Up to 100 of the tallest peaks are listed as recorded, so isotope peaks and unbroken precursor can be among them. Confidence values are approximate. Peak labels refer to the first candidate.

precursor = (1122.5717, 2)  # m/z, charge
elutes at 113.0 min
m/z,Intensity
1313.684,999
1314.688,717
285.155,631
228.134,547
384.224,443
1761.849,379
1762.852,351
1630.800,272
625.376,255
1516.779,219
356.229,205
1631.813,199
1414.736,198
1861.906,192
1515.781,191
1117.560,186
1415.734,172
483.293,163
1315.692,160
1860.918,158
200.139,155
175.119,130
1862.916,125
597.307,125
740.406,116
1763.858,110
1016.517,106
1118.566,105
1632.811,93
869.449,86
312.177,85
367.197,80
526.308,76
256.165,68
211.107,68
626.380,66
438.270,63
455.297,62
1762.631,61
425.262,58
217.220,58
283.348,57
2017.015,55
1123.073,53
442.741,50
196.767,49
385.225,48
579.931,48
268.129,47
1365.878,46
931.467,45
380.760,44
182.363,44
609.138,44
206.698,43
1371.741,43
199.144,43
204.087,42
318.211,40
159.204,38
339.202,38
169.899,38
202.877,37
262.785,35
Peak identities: 175.119 is y1 +R; 312.177 is y2 +H; 425.262 is y3 +I; 526.308 is y4 +T; 625.376 is y5 +V; 740.406 is y6 +D; 869.449 is y7 +E; 1016.517 is y8 +F; 1117.560 is y9 +T; 1313.684 is y11 +PV; 1414.736 is y12 +T; 1515.781 is y13 +T; 1630.800 is y14 +D; 1761.849 is y15 +M; 1860.918 is y16 +V; 2017.015 is y18 +GV; 228.134 is b2 +NL; 285.155 is b3 +G; 384.224 is b4 +V; 483.293 is b5 +V; 211.107 is b2-NH3; 268.129 is b3-NH3; 367.197 is b4-NH3; 597.307 is b6-NH3; 200.139 is a2; 356.229 is a4; 455.297 is a5; 199.144 is internal-VV; 256.165 is internal-GVV; 385.225 is b4 13C; 626.380 is y5 13C; 1118.566 is y9 13C; 1314.688 is y11 13C; 1315.692 is y11 13C2; 1415.734 is y12 13C; 1516.779 is y13 13C; 1631.813 is y14 13C; 1632.811 is y14 13C2; 1762.852 is y15 13C; 1763.858 is y15 13C2; 1861.906 is y16 13C; 1862.916 is y16 13C2
Suggested sequence: NLGVVMDTTPVTFEDVTIHR (0.99)
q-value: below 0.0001; Precursor neutral mass: 2243.129 Da; Order not fixed by the main ion series: N1-L2, P10-V11

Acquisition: The analysed material came from Dicentrarchus labrax. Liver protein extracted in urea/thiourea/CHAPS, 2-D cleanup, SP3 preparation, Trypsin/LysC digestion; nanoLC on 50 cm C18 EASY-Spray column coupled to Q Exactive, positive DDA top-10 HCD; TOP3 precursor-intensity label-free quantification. The sample: material: liver; time: 85 days of feeding. Enzymatic digestion was performed using trypsin. MS instrument: Q Exactive.